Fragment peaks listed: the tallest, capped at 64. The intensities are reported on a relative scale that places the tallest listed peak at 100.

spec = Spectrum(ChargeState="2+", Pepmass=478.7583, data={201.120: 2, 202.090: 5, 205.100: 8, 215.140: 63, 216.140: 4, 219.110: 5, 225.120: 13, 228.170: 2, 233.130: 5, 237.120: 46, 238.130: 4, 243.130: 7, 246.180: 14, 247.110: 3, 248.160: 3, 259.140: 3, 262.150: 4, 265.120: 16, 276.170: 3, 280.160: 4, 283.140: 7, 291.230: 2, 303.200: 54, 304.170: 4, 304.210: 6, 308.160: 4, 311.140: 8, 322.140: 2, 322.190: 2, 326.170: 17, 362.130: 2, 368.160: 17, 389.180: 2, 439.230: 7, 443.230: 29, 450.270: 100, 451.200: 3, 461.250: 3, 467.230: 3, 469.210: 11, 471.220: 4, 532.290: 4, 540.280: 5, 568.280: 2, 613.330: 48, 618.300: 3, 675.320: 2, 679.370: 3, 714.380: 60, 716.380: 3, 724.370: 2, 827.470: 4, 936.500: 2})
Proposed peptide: ELTYFGVK
Match probability: 99%
Theoretical neutral mass: 955.5015 Da
Precursor mass error: +0.6 ppm
Explained intensity: 65%
Cleavages seen: 6 of 7
Protein: Retinol dehydrogenase 7 (Rdh7, P55006)
Protein's organism: Rattus norvegicus
Neutral mass: 955.502 Da
Labelled peaks: 450.270 is y4 | 215.140 is a2 | 714.380 is y6 | 303.200 is y3 | 613.330 is y5 | 326.170 is b3-18 | 368.160 is internal-YFG | 246.180 is y2 | 225.120 is b2-18 | 311.140 is internal-YF | 243.130 is b2 | 283.140 is internal-YF-28 | 827.470 is y7 | 467.230 is internal-YFGV | 228.170 is y2-18

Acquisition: In terms of species, the sample is from Rattus norvegicus. Primary rat hepatocyte proteins digested and analysed by LC-MS/MS on a Q Exactive HF-X to identify 3-OH-NBP-modified Cys, Lys and Ser sites. The protease here was trypsin. Tandem mass spectra were obtained on Q Exactive HF-X.